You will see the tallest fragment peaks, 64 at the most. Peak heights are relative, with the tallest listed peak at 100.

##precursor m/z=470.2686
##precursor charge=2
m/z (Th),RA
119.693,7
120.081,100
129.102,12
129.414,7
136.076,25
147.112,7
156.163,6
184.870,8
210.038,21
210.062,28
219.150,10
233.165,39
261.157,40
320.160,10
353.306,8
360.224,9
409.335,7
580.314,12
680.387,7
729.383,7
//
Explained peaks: 120.081 = F immonium | 129.102 = y1-H2O | 136.076 = Y immonium | 147.112 = y1 | 233.165 = a2 | 261.157 = b2 | 320.160 = VGY internal | 360.224 = b3 | 580.314 = b5
Rank 1: LFVGYVGGK
Probability: 70%
Next best: IFVGYVGGK, probability 30%

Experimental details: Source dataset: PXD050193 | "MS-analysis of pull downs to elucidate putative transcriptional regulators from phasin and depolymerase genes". Taxonomy: Cupriavidus necator H16. Sample conditions: strain: Re2058/pCB113 (derived from H16); material: promoter pull-down eluate from crude protein extract; medium: mineral salts medium with canola oil and urea; treatment: promoter DNA pull-down. The enzyme used for digestion was trypsin. MS used: Q Exactive HF. Processing: isotope clusters collapsed and converted to charge 1; other peaks left as measured.